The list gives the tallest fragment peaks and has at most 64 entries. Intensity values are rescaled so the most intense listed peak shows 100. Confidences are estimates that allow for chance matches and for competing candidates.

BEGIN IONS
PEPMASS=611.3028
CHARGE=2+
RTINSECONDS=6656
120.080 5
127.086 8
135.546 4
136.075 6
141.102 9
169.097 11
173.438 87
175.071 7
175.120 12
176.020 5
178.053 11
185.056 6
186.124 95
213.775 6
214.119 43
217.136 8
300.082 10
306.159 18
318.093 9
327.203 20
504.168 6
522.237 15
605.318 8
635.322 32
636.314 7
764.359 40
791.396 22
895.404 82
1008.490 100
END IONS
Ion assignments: {"175.120": "y1 +R", "306.159": "y2 +M", "522.237": "y4 +SE", "635.322": "y5 +L", "764.359": "y6 +E", "895.404": "y7 +M", "1008.490": "y8 +I", "214.119": "b2 +NV", "327.203": "b3 +I", "186.124": "a2"}
Peptide candidates: {"NVIMELSEMR": "99%"}
Modified residues: none
Molecular formula: C50H88N14O17S2
Theoretical neutral mass: 1220.5893 Da
Protein: Centrosome and spindle pole associated protein 1 (Cspp1, B2RX88)
Residues: 887-896
Organism: Mus musculus

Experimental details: The sample originates from Mus musculus. Cleavage enzyme: trypsin. For these spectra the fragmentation method was HCD.